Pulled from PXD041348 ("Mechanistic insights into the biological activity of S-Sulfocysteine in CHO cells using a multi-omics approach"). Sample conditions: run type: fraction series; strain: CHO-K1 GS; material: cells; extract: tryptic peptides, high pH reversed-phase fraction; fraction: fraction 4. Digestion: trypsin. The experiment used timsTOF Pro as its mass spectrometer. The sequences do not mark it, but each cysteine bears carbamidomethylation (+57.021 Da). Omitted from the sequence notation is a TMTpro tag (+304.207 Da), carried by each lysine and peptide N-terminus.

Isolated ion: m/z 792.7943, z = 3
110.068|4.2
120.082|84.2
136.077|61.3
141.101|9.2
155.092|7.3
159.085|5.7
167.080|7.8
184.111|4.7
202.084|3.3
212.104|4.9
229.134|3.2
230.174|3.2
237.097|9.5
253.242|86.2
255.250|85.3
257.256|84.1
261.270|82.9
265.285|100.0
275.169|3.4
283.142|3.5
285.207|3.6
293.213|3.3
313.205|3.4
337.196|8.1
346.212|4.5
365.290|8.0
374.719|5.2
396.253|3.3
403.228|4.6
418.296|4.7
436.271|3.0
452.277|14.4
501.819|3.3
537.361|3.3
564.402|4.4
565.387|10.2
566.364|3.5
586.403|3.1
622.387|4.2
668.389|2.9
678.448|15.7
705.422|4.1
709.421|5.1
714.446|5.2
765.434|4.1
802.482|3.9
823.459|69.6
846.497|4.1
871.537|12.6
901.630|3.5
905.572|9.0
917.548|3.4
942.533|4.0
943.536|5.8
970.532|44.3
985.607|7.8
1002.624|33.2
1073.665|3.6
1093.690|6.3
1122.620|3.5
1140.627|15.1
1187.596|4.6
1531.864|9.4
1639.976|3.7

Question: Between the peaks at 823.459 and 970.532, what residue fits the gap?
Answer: Between the peaks lies a gap of 147.073, matching phenylalanine (F), for which the residue mass is 147.068.

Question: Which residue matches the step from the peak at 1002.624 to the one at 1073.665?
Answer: The difference is 71.041, which corresponds to alanine (A), residue mass 71.037.

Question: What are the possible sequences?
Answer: FLGSGGFIGYAPNLNKL [near certain, 99%]

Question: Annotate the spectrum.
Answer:
| m/z | ion |
|---|---|
| 120.08 | immonium F |
| 823.46 | b6 |
| 136.08 | immonium Y |
| 970.53 | b7 |
| 1002.62 | y6 |
| 678.45 | y3 |
| 1140.63 | b9 |
| 452.28 | b1 |
| 905.57 | y5 |
| 985.61 | y6-NH3 |
| 709.42 | b4 |
| 564.40 | y2 |
| 622.39 | b3 |
| 942.53 | a7 |
| 1073.67 | y7 |
| 283.14 | internal-APN |
| 1122.62 | b9-H2O |
| 501.82 | y6++ |
| 202.08 | internal-GSG |

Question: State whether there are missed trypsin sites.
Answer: 1, after K16.

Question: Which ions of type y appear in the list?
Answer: y2, y3, y5, y6 and y7.